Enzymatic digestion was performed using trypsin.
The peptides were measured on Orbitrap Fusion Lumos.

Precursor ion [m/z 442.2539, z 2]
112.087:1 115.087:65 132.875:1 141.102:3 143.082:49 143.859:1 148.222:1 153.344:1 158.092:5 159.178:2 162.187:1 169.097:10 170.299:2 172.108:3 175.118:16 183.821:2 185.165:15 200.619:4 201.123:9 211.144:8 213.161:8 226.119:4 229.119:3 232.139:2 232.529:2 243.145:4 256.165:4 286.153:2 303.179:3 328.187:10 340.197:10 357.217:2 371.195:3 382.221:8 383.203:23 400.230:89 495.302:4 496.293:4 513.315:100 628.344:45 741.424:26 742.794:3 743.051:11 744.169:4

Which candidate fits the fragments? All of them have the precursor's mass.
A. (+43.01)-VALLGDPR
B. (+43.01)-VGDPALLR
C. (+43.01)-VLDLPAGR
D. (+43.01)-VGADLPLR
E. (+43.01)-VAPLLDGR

Option: C; peptide: (+43.01)-VLDLPAGR. b and y ions matched to peaks: 3 for A, 3 for B, 11 for C, 3 for D and 4 for E.

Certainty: 90%
Matched peaks:
  112.087 imm R-NH3
  115.087 a1
  141.102 PA-CO internal
  143.082 b1
  158.092 y1-NH3
  169.097 PA internal
  175.118 y1
  200.619 y4^2+
  201.123 LD-CO internal
  211.144 LP internal
  226.119 PAG internal
  229.119 LD internal
  232.139 y2
  256.165 b2
  286.153 y3-NH3
  303.179 y3
  371.195 b3
  382.221 y4-H2O
  383.203 y4-NH3
  400.230 y4
  496.293 y5-NH3
  513.315 y5
  628.344 y6
  741.424 y7